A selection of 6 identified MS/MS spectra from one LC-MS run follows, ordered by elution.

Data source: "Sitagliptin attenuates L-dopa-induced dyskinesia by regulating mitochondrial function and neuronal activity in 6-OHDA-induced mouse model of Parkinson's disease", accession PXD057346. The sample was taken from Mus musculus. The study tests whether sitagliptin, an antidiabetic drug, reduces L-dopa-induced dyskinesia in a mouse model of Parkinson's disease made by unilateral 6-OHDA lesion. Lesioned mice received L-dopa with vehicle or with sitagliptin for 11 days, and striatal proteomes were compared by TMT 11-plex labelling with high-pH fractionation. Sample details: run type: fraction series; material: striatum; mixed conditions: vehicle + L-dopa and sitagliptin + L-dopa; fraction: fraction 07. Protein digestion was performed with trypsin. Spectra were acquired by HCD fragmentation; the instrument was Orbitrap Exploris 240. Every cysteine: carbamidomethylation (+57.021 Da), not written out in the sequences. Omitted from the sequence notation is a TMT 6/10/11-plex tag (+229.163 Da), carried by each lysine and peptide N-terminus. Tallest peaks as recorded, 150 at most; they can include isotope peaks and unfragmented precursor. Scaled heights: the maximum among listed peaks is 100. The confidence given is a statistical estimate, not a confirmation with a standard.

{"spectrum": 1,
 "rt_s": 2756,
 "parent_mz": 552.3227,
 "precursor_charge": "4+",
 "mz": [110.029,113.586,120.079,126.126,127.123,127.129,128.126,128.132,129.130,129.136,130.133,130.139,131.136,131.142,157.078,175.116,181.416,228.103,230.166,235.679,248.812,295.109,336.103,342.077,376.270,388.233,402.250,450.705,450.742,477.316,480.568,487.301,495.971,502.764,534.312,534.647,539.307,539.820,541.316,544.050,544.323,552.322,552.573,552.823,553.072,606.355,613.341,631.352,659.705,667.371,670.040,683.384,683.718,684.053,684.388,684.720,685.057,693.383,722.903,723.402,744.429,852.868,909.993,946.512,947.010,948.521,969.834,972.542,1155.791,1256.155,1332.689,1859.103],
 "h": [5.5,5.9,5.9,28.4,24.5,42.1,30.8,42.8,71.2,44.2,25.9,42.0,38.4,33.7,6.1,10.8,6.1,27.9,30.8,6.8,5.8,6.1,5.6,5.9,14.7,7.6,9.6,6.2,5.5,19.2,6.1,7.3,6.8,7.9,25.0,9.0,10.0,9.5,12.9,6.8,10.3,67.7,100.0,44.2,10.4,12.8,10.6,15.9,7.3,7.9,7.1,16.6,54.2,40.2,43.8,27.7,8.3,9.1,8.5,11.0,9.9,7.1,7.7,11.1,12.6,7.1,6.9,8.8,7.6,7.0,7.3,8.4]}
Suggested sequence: GTVGSILDRKDETK, 0.99
Explained intensity: 63%; Bond coverage: 11 of 13; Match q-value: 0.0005; Precursor neutral mass: 2205.262 Da
Ion assignments: 126.126 -> tag reporter | 127.123 -> tag reporter | 127.129 -> tag reporter | 128.126 -> tag reporter | 128.132 -> tag reporter | 129.130 -> tag reporter | 129.136 -> tag reporter | 130.133 -> tag reporter | 130.139 -> tag reporter | 131.136 -> tag reporter | 131.142 -> tag reporter | 230.166 -> intact tag | 376.270 -> y1 | 388.233 -> b2 | 477.316 -> y2 | 487.301 -> b3 | 495.971 -> b10^3 | 534.312 -> b11^3 | 534.647 -> b11^3 isotope | 539.820 -> y5^2 | 544.323 -> b4 | 552.322 -> precursor^4 | 552.573 -> precursor^4 isotope | 552.823 -> precursor^4 2nd isotope | 553.072 -> precursor^4 3rd isotope | 606.355 -> y3 | 613.341 -> b5-H2O | 631.352 -> b5 | 744.429 -> b6 | 972.542 -> b8

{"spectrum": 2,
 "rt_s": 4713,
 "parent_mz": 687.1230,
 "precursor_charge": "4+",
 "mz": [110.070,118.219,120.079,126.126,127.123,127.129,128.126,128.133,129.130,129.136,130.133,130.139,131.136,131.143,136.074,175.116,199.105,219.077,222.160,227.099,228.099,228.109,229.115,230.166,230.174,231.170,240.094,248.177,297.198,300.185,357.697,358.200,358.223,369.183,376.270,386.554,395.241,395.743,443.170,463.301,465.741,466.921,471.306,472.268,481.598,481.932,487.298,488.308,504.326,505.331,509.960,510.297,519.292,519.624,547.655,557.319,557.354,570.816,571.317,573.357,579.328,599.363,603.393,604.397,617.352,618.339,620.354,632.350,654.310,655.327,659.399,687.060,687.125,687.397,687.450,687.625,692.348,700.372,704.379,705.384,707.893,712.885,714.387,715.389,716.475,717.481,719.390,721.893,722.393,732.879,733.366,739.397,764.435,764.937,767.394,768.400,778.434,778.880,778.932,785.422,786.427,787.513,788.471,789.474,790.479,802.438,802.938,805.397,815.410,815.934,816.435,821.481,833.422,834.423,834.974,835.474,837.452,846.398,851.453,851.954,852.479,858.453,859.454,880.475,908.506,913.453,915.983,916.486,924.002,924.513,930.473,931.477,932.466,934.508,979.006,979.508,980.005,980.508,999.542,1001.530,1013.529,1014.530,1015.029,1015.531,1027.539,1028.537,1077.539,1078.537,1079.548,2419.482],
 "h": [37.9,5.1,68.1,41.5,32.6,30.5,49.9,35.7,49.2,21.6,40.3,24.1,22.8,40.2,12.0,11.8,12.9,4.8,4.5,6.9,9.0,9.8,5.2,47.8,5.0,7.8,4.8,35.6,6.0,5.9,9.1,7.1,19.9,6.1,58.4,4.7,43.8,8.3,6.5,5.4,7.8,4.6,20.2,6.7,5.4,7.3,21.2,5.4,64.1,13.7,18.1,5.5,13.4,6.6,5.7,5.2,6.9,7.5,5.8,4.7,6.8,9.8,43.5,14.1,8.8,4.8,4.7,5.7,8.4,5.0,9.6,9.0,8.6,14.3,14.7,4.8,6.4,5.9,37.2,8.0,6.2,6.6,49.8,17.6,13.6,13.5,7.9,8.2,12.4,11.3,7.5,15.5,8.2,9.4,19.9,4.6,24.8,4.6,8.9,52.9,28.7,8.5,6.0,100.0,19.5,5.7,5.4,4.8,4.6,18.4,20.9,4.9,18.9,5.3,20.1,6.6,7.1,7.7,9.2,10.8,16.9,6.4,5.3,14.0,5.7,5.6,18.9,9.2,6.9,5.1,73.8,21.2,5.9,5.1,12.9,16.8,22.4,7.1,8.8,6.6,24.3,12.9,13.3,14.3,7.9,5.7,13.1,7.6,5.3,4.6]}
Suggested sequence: KSDPRDPTSLLFPESELSIR, 0.90
Explained intensity: 50%; Bond coverage: 11 of 19; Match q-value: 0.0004; Precursor neutral mass: 2744.463 Da
Ion assignments: 120.079 -> imm(F) | 126.126 -> tag reporter | 127.123 -> tag reporter | 127.129 -> tag reporter | 128.126 -> tag reporter | 128.133 -> tag reporter | 129.130 -> tag reporter | 129.136 -> tag reporter | 130.133 -> tag reporter | 130.139 -> tag reporter | 131.136 -> tag reporter | 131.143 -> tag reporter | 175.116 -> y1 | 230.166 -> intact tag | 231.170 -> intact tag isotope | 369.183 -> int. DPR | 386.554 -> b6^3 | 395.241 -> b3^2 | 395.743 -> b3^2 isotope | 443.170 -> int. PESE | 465.741 -> y8^2 | 481.598 -> b9^3 | 481.932 -> b9^3 isotope | 488.308 -> y4 | 519.292 -> b10^3 | 519.624 -> b10^3 isotope | 570.816 -> b6-NH3^2 | 571.317 -> b6-NH3^2 isotope | 579.328 -> b6^2 | 617.352 -> y5 | 654.310 -> int. PRDPTS | 687.125 -> precursor^4 | 704.379 -> y6 | 705.384 -> y6 isotope | 712.885 -> b9-H2O^2 | 721.893 -> b9^2 | 722.393 -> b9^2 isotope | 778.434 -> b10^2 | 778.932 -> b10^2 isotope | 789.474 -> b3 | 790.479 -> b3 isotope | 815.410 -> y7-H2O | 833.422 -> y7 | 834.423 -> y7 isotope | 834.974 -> b11^2 | 835.474 -> b11^2 isotope | 908.506 -> b12^2 | 913.453 -> y8-NH3 | 930.473 -> y8 | 931.477 -> y8 isotope | 979.006 -> y17^2 | 979.508 -> y17^2 isotope | 980.005 -> y17^2 2nd isotope | 980.508 -> y17^2 3rd isotope | 1077.539 -> y9 | 1078.537 -> y9 isotope | 1079.548 -> y9 2nd isotope

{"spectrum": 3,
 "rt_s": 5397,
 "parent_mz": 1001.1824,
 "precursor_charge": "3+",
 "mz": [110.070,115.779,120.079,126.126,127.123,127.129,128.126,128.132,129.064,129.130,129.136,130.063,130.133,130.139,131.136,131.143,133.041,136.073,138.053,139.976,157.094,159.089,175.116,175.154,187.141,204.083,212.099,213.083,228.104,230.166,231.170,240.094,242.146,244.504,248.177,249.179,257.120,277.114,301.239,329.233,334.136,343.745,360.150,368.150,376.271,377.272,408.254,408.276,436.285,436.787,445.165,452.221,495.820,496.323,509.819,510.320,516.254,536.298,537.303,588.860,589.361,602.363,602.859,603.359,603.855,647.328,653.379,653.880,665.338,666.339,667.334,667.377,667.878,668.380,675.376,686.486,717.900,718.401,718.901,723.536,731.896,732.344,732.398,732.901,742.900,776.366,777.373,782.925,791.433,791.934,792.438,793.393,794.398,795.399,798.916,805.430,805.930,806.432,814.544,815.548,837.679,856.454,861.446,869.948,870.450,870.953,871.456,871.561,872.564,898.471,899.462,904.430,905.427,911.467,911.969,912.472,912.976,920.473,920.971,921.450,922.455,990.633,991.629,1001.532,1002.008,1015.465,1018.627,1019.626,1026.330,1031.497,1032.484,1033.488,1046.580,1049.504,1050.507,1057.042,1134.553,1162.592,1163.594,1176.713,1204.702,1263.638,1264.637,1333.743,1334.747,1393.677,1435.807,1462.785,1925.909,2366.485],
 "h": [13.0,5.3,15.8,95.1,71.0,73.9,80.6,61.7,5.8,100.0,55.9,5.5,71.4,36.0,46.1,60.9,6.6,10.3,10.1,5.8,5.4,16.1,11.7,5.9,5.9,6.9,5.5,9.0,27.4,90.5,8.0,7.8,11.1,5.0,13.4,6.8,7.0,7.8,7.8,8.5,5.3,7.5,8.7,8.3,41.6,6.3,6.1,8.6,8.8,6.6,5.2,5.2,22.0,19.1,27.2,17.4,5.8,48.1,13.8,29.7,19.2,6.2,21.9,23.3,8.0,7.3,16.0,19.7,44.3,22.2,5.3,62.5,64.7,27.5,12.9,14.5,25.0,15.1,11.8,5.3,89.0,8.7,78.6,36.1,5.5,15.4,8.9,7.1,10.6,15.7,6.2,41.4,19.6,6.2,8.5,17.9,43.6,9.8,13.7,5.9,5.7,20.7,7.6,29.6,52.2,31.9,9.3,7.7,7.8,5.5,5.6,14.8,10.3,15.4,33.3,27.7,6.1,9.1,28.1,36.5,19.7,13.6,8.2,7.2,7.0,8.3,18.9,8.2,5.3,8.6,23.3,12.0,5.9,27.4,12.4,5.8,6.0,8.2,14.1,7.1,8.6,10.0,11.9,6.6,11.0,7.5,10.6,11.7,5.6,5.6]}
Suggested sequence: VKQGFWEEFETLQQQECK, 0.99
Explained intensity: 76%; Bond coverage: 17 of 17; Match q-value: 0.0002; Precursor neutral mass: 3000.525 Da
Ion assignments: 120.079 -> imm(F) | 126.126 -> tag reporter | 127.123 -> tag reporter | 127.129 -> tag reporter | 128.126 -> tag reporter | 128.132 -> tag reporter | 129.130 -> tag reporter | 129.136 -> tag reporter | 130.133 -> tag reporter | 130.139 -> tag reporter | 131.136 -> tag reporter | 131.143 -> tag reporter | 133.041 -> imm(C(cam)) | 159.089 -> imm(W) | 230.166 -> intact tag | 231.170 -> intact tag isotope | 242.146 -> int. LQ | 257.120 -> int. QQ | 277.114 -> int. EF | 301.239 -> a1 | 329.233 -> b1 | 343.745 -> b2^2 | 376.271 -> y1 | 377.272 -> y1 isotope | 436.285 -> b4^2 | 436.787 -> b4^2 isotope | 445.165 -> int. WEE | 452.221 -> y5-H2O^2 | 509.819 -> b5^2 | 510.320 -> b5^2 isotope | 516.254 -> y6-H2O^2 | 536.298 -> y2 | 537.303 -> y2 isotope | 602.859 -> b6^2 | 603.359 -> b6^2 isotope | 647.328 -> y3-H2O | 665.338 -> y3 | 666.339 -> y3 isotope | 667.377 -> b7^2 | 667.878 -> b7^2 isotope | 668.380 -> b7^2 2nd isotope | 686.486 -> b2 | 731.896 -> b8^2 | 732.398 -> b8^2 isotope | 732.901 -> b8^2 2nd isotope | 776.366 -> y4-NH3 | 777.373 -> y4-NH3 isotope | 793.393 -> y4 | 794.398 -> y4 isotope | 795.399 -> y4 2nd isotope | 805.430 -> b9^2 | 814.544 -> b3 | 815.548 -> b3 isotope | 861.446 -> b10-NH3^2 | 869.948 -> b10^2 | 870.450 -> b10^2 isotope | 870.953 -> b10^2 2nd isotope | 871.456 -> b10^2 3rd isotope | 871.561 -> b4 | 872.564 -> b4 isotope | 904.430 -> y5-NH3 | 905.427 -> y5-NH3 isotope | 911.467 -> b11-H2O^2 | 911.969 -> b11-NH3^2 | 912.472 -> b11-NH3^2 isotope | 912.976 -> b11-NH3^2 2nd isotope | 920.473 -> b11^2 | 921.450 -> y5 | 922.455 -> y5 isotope | 990.633 -> a5 | 991.629 -> a5 isotope | 1018.627 -> b5 | 1019.626 -> b5 isotope | 1031.497 -> y6-H2O | 1032.484 -> y6-NH3 | 1033.488 -> y6-NH3 isotope | 1049.504 -> y6 | 1050.507 -> y6 isotope | 1162.592 -> y7 | 1176.713 -> a6 | 1204.702 -> b6 | 1263.638 -> y8 | 1264.637 -> y8 isotope | 1333.743 -> b7 | 1462.785 -> b8

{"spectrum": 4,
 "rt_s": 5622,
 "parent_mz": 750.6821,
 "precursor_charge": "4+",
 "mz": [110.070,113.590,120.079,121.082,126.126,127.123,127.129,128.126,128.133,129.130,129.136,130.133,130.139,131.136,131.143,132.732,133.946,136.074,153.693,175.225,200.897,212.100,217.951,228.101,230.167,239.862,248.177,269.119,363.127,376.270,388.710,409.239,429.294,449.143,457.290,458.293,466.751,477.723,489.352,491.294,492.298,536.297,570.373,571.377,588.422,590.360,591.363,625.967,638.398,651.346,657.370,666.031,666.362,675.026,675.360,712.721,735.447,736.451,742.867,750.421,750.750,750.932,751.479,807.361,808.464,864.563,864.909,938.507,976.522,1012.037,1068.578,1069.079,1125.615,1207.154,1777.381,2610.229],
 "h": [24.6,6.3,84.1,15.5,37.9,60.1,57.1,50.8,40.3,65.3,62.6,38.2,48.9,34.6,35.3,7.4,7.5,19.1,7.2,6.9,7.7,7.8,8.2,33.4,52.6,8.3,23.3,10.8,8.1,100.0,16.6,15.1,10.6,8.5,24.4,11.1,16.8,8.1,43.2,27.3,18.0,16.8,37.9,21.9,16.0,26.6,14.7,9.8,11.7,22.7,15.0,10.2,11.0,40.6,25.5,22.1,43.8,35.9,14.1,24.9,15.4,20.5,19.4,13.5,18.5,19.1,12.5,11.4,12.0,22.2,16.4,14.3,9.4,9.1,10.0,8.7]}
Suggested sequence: DKDDELSFKEGAIIYVIK, 0.90
Explained intensity: 60%; Bond coverage: 8 of 17; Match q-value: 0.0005; Precursor neutral mass: 2998.699 Da
Ion assignments: 120.079 -> imm(F) | 121.082 -> imm(F) isotope | 126.126 -> tag reporter | 127.123 -> tag reporter | 127.129 -> tag reporter | 128.126 -> tag reporter | 128.133 -> tag reporter | 129.130 -> tag reporter | 129.136 -> tag reporter | 130.133 -> tag reporter | 130.139 -> tag reporter | 131.136 -> tag reporter | 131.143 -> tag reporter | 136.074 -> imm(Y) | 230.167 -> intact tag | 376.270 -> y1 | 409.239 -> b3^2 | 466.751 -> b4^2 | 489.352 -> y2 | 588.422 -> y3 | 651.346 -> b11^3 | 675.026 -> b12^3 | 675.360 -> b12^3 isotope | 712.721 -> b13^3 | 864.563 -> y5 | 976.522 -> b11^2 | 1012.037 -> b12^2 | 1068.578 -> b13^2 | 1069.079 -> b13^2 isotope

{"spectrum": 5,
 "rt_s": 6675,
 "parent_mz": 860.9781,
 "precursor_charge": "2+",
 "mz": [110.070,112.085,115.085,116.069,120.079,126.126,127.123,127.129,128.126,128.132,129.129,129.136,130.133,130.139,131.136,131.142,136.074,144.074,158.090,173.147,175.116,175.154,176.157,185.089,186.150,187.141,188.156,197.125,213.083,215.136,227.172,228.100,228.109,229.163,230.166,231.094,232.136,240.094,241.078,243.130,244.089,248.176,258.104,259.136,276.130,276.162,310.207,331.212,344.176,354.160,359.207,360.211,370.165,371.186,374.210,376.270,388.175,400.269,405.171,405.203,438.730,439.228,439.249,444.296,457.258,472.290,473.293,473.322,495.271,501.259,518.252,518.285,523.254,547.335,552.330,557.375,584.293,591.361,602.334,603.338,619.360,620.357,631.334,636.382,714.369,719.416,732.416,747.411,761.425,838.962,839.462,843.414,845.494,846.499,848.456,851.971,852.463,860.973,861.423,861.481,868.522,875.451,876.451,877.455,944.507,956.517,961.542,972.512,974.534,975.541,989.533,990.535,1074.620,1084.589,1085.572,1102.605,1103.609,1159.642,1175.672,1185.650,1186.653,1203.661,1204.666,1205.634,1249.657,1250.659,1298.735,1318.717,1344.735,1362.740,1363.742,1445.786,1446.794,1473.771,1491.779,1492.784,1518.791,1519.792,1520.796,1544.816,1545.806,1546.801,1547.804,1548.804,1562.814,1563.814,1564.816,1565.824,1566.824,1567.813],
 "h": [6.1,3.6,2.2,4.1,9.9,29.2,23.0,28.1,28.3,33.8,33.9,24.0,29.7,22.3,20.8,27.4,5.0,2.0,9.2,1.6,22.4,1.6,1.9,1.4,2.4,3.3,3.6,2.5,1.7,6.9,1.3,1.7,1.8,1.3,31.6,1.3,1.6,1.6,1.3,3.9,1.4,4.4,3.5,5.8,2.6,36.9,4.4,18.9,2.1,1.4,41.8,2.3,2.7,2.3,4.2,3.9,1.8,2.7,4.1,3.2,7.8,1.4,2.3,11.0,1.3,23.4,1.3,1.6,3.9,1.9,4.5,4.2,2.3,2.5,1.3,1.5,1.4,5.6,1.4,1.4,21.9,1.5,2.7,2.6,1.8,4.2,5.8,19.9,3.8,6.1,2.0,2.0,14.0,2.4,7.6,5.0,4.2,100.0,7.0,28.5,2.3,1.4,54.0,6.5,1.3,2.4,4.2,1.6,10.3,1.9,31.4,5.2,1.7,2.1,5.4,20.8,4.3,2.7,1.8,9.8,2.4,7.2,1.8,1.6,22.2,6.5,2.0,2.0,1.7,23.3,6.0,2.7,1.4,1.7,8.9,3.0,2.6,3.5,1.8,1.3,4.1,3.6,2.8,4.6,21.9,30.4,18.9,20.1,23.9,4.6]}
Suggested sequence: ELFQELLTLETR, 0.99
Explained intensity: 76%; Bond coverage: 10 of 11; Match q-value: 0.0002; Precursor neutral mass: 1719.942 Da
Ion assignments: 112.085 -> imm(R-NH3) | 120.079 -> imm(F) | 126.126 -> tag reporter | 127.123 -> tag reporter | 127.129 -> tag reporter | 128.126 -> tag reporter | 128.132 -> tag reporter | 129.129 -> tag reporter | 129.136 -> tag reporter | 130.133 -> tag reporter | 130.139 -> tag reporter | 131.136 -> tag reporter | 131.142 -> tag reporter | 158.090 -> y1-NH3 | 175.116 -> y1 | 187.141 -> int. LT-CO | 197.125 -> int. LT-H2O | 213.083 -> int. ET-H2O | 215.136 -> int. LT | 227.172 -> int. LL | 230.166 -> intact tag | 231.094 -> int. ET | 240.094 -> int. QE-H2O | 243.130 -> int. EL | 258.104 -> int. QE | 259.136 -> y2-NH3 | 276.130 -> int. FQ | 276.162 -> y2 | 331.212 -> a1 | 344.176 -> int. TLE | 359.207 -> b1 | 360.211 -> b1 isotope | 371.186 -> int. QEL | 388.175 -> y3-NH3 | 405.171 -> int. FQE | 405.203 -> y3 | 444.296 -> a2 | 457.258 -> int. ELLT | 472.290 -> b2 | 473.293 -> b2 isotope | 501.259 -> y4-NH3 | 518.252 -> int. LFQE | 518.285 -> y4 | 591.361 -> a3 | 619.360 -> b3 | 719.416 -> a4 | 732.416 -> y6 | 747.411 -> b4 | 845.494 -> y7 | 846.499 -> y7 isotope | 848.456 -> a5 | 851.971 -> precursor-H2O^2 | 852.463 -> precursor-NH3^2 | 860.973 -> precursor^2 | 861.481 -> precursor^2 isotope | 876.451 -> b5 | 877.455 -> b5 isotope | 956.517 -> y8-H2O | 961.542 -> a6 | 972.512 -> b6-NH3 | 974.534 -> y8 | 975.541 -> y8 isotope | 989.533 -> b6 | 990.535 -> b6 isotope | 1084.589 -> y9-H2O | 1085.572 -> y9-NH3 | 1175.672 -> a8 | 1185.650 -> b8-H2O | 1186.653 -> b8-H2O isotope | 1203.661 -> b8 | 1204.666 -> b8 isotope | 1249.657 -> y10 | 1250.659 -> y10 isotope | 1298.735 -> b9-H2O | 1344.735 -> y11-H2O | 1362.740 -> y11 | 1363.742 -> y11 isotope | 1445.786 -> b10 | 1446.794 -> b10 isotope

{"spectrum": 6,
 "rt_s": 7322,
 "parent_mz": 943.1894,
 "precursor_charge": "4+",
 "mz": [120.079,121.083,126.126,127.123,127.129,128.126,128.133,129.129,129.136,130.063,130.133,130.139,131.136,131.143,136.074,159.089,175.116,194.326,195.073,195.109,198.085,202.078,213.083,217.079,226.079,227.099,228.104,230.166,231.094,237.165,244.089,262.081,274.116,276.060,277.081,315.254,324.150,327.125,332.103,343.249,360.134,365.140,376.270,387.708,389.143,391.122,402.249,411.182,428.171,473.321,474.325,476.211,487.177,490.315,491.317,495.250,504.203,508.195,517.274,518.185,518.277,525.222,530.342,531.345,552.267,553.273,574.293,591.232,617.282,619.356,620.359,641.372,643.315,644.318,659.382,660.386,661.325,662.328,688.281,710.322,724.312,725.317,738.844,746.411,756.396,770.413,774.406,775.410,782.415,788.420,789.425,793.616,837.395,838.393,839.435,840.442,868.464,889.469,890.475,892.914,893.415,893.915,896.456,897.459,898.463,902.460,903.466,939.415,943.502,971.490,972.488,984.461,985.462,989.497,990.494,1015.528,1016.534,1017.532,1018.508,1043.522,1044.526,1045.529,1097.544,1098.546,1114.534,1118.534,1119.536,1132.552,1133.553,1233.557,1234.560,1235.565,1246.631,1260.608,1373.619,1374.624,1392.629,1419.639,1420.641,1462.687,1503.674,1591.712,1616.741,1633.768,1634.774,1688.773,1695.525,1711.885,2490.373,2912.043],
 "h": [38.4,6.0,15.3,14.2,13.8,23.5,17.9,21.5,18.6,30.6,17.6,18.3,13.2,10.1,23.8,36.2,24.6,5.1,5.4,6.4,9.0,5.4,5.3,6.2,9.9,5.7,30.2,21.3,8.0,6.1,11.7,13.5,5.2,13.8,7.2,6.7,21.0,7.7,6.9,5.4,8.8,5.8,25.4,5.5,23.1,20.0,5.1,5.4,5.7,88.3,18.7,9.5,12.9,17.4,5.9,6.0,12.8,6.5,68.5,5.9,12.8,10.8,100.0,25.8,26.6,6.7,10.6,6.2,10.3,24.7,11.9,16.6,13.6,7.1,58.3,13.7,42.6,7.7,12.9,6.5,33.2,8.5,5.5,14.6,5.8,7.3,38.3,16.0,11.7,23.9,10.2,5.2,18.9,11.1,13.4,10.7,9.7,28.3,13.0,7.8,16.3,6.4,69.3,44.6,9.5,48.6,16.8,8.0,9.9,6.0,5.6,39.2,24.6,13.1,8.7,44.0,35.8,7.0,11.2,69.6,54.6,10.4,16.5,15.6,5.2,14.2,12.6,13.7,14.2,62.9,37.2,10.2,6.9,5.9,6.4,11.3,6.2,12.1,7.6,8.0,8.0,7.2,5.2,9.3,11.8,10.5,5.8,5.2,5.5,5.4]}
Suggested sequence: ATDGSLQSEDWTLNM[+15.9949]EICDIINETEEGPK, 0.99
Explained intensity: 56%; Bond coverage: 19 of 28; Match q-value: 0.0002; Precursor neutral mass: 3768.728 Da
Ion assignments: 126.126 -> tag reporter | 127.123 -> tag reporter | 127.129 -> tag reporter | 128.126 -> tag reporter | 128.133 -> tag reporter | 129.129 -> tag reporter | 129.136 -> tag reporter | 130.133 -> tag reporter | 130.139 -> tag reporter | 131.136 -> tag reporter | 131.143 -> tag reporter | 159.089 -> imm(W) | 213.083 -> int. ET-H2O | 217.079 -> int. TD | 226.079 -> int. NE-H2O | 230.166 -> intact tag | 231.094 -> int. ET | 237.165 -> y2^2 | 244.089 -> int. NE | 262.081 -> int. NM[+15.9949] | 274.116 -> int. IC | 276.060 -> int. CD | 277.081 -> int. M[+15.9949]E | 332.103 -> int. SED | 360.134 -> int. ETE | 376.270 -> y1 | 389.143 -> int. ICD | 391.122 -> int. NM[+15.9949]E | 402.249 -> b2 | 473.321 -> y2 | 474.325 -> y2 isotope | 476.211 -> int. TLNM[+15.9949] | 504.203 -> int. LNM[+15.9949]E | 517.274 -> b3 | 518.185 -> int. EICD | 518.277 -> b3 isotope | 530.342 -> y3 | 531.345 -> y3 isotope | 574.293 -> b4 | 641.372 -> y4-H2O | 643.315 -> b5-H2O | 644.318 -> b5-H2O isotope | 659.382 -> y4 | 660.386 -> y4 isotope | 661.325 -> b5 | 662.328 -> b5 isotope | 746.411 -> a6 | 756.396 -> b6-H2O | 770.413 -> y5-H2O | 774.406 -> b6 | 775.410 -> b6 isotope | 788.420 -> y5 | 789.425 -> y5 isotope | 889.469 -> y6 | 890.475 -> y6 isotope | 902.460 -> b7 | 903.466 -> b7 isotope | 971.490 -> b8-H2O | 972.488 -> b8-H2O isotope | 989.497 -> b8 | 990.494 -> b8 isotope | 1018.508 -> y7 | 1114.534 -> y8-H2O | 1118.534 -> b9 | 1119.536 -> b9 isotope | 1132.552 -> y8 | 1133.553 -> y8 isotope | 1233.557 -> b10 | 1234.560 -> b10 isotope | 1235.565 -> b10 2nd isotope | 1419.639 -> b11 | 1420.641 -> b11 isotope | 1616.741 -> b13-NH3 | 1633.768 -> b13 | 1634.774 -> b13 isotope
Looks chimeric with: LFEYGGFPPESNYLFLGDYVDR (3+), giving 175.116 -> y1 | 490.315 -> b2 | 552.267 -> y4 | 619.356 -> b3 | 724.312 -> y6 | 782.415 -> b4 | 837.395 -> y7 | 839.435 -> b5 | 896.456 -> b6 | 984.461 -> y8 | 1043.522 -> b7 | 1097.544 -> y9 | 1260.608 -> y10